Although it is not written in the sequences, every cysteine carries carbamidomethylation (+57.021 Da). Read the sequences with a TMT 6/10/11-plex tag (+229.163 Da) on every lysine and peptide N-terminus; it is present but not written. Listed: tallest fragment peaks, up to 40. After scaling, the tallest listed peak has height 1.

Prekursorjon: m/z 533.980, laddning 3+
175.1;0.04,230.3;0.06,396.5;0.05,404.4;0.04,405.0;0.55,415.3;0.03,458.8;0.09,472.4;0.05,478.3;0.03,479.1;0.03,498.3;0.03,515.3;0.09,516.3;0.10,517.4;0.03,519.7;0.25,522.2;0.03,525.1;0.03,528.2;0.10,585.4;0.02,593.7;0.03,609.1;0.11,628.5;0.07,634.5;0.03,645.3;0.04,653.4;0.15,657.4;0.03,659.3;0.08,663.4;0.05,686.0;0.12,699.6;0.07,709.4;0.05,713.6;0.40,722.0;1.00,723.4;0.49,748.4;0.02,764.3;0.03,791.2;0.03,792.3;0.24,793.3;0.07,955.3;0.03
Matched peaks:
175.1: y1
405.0: y4++
415.3: b2
478.3: b6++
498.3: b3-H2O
515.3: y2-NH3
516.3: b3
517.4: b3 M+1
528.2: prec-H2O+++
628.5: y3-NH3
657.4: y8++
663.4: b4
713.6: b8++
Best hit: GQTFEYLKR (confident, 99%)
PTMs: only the fixed ones
Explained intensity: 32%
Bonds covered: 7 of 8
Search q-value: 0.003
Protein's organism: Homo sapiens
Observed mass: 1598.918 Da
Peptide ends: one end was not made by the enzyme
Stretches of unproven order: L7-K8

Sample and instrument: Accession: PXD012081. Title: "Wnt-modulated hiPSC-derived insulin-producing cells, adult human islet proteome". Origin (species): Homo sapiens. Digestion protease: trypsin. MS/MS on Orbitrap Fusion, fragmentation by CID. Fragment tolerance: 0.5 m/z.